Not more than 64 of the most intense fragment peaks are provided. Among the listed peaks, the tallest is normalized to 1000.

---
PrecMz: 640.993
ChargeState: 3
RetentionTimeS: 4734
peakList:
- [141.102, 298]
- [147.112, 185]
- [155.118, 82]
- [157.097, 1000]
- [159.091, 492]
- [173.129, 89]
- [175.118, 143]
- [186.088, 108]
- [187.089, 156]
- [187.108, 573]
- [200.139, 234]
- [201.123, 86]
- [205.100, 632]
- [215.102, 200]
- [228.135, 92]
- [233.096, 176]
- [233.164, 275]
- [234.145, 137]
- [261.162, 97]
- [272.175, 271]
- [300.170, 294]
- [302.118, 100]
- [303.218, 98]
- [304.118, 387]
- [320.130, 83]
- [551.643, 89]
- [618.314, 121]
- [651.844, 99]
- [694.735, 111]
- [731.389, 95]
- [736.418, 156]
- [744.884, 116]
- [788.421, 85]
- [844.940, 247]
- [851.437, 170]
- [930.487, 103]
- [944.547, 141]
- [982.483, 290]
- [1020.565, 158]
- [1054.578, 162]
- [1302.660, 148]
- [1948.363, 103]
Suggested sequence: TMSLWSWVNRPSELSK
How sure: 0.90
Calculated mass: 1919.9564 Da
Intensity explained: 26%
Cleavages seen: 6 of 15
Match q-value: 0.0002
Peak labels: a2 (205.100); Imm-W (159.091); y14 2+ (844.940); y1 (147.112); b2 (233.096); y2 (234.145); y12 2+ (744.884); b3-H2O (302.118); y11 2+ (651.844); b3 (320.130)

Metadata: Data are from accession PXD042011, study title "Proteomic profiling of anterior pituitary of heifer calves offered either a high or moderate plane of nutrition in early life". Source species: Bos taurus. Conditions of this sample: material: anterior pituitary; time: 21 weeks of age. Proteins were cut into peptides with trypsin. Fragmentation: HCD; instrument: Q Exactive HF.